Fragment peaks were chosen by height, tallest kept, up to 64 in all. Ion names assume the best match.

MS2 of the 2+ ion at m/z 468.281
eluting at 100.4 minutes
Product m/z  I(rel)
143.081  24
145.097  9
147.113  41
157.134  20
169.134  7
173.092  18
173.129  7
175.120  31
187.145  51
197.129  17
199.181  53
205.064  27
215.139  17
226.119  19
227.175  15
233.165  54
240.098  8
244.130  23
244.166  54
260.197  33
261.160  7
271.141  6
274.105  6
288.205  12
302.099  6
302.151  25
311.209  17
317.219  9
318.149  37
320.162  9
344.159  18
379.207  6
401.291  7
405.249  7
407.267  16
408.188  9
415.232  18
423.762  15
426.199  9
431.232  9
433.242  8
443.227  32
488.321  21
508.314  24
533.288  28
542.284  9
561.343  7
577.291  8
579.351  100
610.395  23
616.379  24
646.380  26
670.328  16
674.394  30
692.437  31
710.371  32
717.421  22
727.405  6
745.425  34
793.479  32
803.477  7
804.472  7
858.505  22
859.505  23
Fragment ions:
* 147.113 = y1
* 260.197 = y2
* 407.267 = y3
* 508.314 = y4
* 579.351 = y5
* 692.437 = y6
* 793.479 = y7
* 143.081 = b2
* 244.130 = b3
* 561.343 = y5-18
* 423.762 = y8-18^2
* 226.119 = b3-18
* 302.151 = int. ATF-18
* 320.162 = int. ATF
* 433.242 = int. LATF
Top candidate: AATLATFLK
ID confidence: 0.99
Modified residues: none | Chemical formula: C44H74N10O12 | Bonds covered: 7 of 8 | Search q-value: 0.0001 | From protein: Haem-binding uptake Tiki superfamily ChaN domain-containing protein (B9G79_08615, A0A1Z3N825) | Measured neutral mass: 934.547 Da | Residues whose order the peaks leave open: none

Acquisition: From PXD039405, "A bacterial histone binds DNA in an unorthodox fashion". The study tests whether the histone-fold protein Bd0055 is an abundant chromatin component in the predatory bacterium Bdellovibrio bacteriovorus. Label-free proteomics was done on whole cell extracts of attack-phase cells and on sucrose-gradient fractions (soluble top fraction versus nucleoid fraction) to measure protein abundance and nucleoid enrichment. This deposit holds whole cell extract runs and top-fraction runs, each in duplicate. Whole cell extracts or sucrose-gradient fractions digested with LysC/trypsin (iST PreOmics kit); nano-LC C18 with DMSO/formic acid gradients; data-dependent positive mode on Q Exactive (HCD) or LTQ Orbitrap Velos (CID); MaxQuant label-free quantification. Experimental condition: organism: Bdellovibrio bacteriovorus; material: cells; extract: whole cell extract; method: Q Exactive, HCD, 120 min gradient. The protease used was trypsin. Fragmentation = HCD.